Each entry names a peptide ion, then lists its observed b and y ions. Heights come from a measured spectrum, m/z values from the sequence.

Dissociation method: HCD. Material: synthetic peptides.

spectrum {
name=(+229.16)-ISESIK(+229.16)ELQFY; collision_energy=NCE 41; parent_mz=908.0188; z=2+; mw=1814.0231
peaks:
"182.081","7" (y1+)
"329.150","4" (y2+)
"343.254","51" (b1+)
"430.286","26" (b2+)
"558.855","36" (b6++)
"559.329","54" (b3+)
"623.376","100" (b7++)
"646.361","82" (b4+)
"679.918","31" (b8++)
"743.948","32" (b9++)
"759.445","33" (b5+)
"817.482","5" (b10++)
"1056.593","12" (y6+)
"1169.677","3" (y7+)
"1245.745","4" (b7+)
"1256.709","4" (y8+)
"1472.783","7" (y10+)
}

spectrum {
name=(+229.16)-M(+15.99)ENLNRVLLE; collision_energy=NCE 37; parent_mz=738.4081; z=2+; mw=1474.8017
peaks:
"148.060","26" (y1+)
"261.145","69" (y2+)
"374.229","9" (y3+)
"377.206","23" (b1+)
"502.263","51" (b6++)
"506.248","11" (b2+)
"551.797","17" (b7++)
"608.339","40" (b8++)
"620.291","34" (b3+)
"629.398","26" (y5+)
"664.882","29" (b9++)
"733.375","34" (b4+)
"743.441","31" (y6+)
"847.418","14" (b5+)
"856.525","34" (y7+)
"970.568","100" (y8+)
"1099.611","100" (y9+)
}

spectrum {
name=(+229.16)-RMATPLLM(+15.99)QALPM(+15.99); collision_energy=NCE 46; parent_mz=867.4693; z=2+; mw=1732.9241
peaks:
"166.053","61" (y1+)
"263.106","100" (y2+)
"386.271","12" (b1+)
"450.270","55" (b6++)
"506.812","44" (b7++)
"517.312","4" (b2+)
"580.330","10" (b8++)
"588.349","5" (b3+)
"644.359","11" (b9++)
"689.397","10" (b4+)
"786.449","2" (b5+)
"899.533","25" (b6+)
"1012.617","12" (b7+)
}

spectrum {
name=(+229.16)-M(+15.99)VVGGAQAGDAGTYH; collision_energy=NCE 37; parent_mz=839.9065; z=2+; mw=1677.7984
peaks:
"156.077","100" (y1+)
"319.140","28" (y2+)
"377.206","10" (b1+)
"420.188","4" (y3+)
"476.274","8" (b2+)
"477.209","9" (y4+)
"548.246","12" (y5+)
"575.342","10" (b3+)
"632.364","3" (b4+)
"663.273","1" (y6+)
"689.385","8" (b5+)
"720.295","4" (y7+)
"760.422","8" (b6+)
"791.332","2" (y8+)
"888.481","5" (b7+)
"959.518","2" (b8+)
"1104.470","2" (y12+)
"1131.567","2" (b10+)
"1259.625","1" (b12+)
}

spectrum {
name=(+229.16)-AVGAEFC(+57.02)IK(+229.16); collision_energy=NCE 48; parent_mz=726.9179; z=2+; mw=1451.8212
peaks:
"301.207","100" (b1+)
"376.276","28" (y1+)
"400.276","24" (b2+)
"457.297","28" (b3+)
"489.360","7" (y2+)
"528.334","19" (b4+)
"649.390","5" (y3+)
"657.377","20" (b5+)
"796.459","3" (y4+)
"804.445","4" (b6+)
"964.476","1" (b7+)
}

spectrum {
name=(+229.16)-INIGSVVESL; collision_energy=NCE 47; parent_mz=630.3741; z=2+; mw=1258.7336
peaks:
"132.102","33" (y1+)
"219.134","25" (y2+)
"343.254","28" (b1+)
"457.297","74" (b2+)
"570.381","24" (b3+)
"627.403","50" (b4+)
"714.435","100" (b5+)
"813.503","24" (b6+)
"912.572","2" (b7+)
}

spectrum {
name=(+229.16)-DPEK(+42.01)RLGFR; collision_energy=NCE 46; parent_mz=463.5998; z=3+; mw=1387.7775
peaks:
"175.119","41" (y1+)
"322.187","5" (y2+)
"324.701","2" (y5++)
"345.197","100" (b1+)
"379.209","24" (y3+)
"409.753","15" (y6++)
"442.250","10" (b2+)
"449.253","5" (b5++)
"474.275","5" (y7++)
"492.293","27" (y4+)
"505.795","1" (b6++)
"522.801","16" (y8++)
"534.306","1" (b7++)
"571.292","13" (b3+)
"741.398","2" (b4+)
}

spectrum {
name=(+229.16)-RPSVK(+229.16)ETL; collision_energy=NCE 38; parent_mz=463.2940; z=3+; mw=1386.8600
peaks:
"132.102","46" (y1+)
"193.639","26" (b1++)
"233.150","44" (y2+)
"242.166","7" (b2++)
"285.682","11" (b3++)
"501.805","23" (y7++)
"513.845","7" (b5++)
"570.356","100" (b3+)
"578.366","9" (b6++)
"669.424","25" (b4+)
"719.450","26" (y4+)
"818.518","7" (y5+)
"905.551","5" (y6+)
"1002.603","14" (y7+)
}

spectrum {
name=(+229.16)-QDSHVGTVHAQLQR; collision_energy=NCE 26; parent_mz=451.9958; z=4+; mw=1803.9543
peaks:
"175.119","9" (y1+)
"272.664","2" (y4++)
"303.178","7" (y2+)
"308.182","5" (y5++)
"349.177","59" (b4++)
"358.229","3" (b1+)
"376.712","30" (y6++)
"397.542","34" (b9+++)
"398.711","15" (b5++)
"415.899","17" (y11+++)
"416.262","22" (y3+)
"421.221","10" (b10+++)
"426.246","6" (y7++)
"427.222","7" (b6++)
"444.909","100" (y12+++)
"463.907","14" (b11+++)
"473.256","94" (b2+)
"476.770","5" (y8++)
"477.746","17" (b7++)
"501.602","3" (b12+++)
"505.281","82" (y9++)
"527.280","29" (b8++)
"544.320","36" (y4+)
"554.815","75" (y10++)
"560.288","37" (b3+)
"595.809","12" (b9++)
"615.357","60" (y5+)
"623.344","5" (y11++)
"631.328","4" (b10++)
"695.357","2" (b11++)
"697.347","16" (b4+)
"752.416","13" (y6+)
"796.415","1" (b5+)
"851.485","2" (y7+)
"1009.554","1" (y9+)
"1053.553","3" (b8+)
}